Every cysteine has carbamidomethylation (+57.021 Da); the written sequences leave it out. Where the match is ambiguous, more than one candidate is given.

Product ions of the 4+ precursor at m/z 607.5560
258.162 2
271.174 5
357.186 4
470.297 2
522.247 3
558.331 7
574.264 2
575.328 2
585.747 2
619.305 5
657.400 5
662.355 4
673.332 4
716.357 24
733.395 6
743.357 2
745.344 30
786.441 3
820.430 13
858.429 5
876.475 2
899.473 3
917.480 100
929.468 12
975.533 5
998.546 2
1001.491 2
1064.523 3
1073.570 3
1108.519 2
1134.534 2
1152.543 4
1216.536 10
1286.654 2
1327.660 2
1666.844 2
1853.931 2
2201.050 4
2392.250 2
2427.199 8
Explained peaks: 558.331 is y5; 574.264 is b5; 657.400 is y6; 673.332 is b6; 998.546 is y9; 1327.660 is y12; 1853.931 is y17; 2427.199 is prec
Interpretation: KVCN[+0.9840]AVSPDKDVDGFHVINVGR - 75%
Observed mass: 2426.195 Da

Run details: Sample source (organism): Mus musculus. Proteins were proteolysed with trypsin. Instrument: timsTOF Pro. Fragment m/z values are singly charged equivalents where a charge could be assigned, and as recorded otherwise.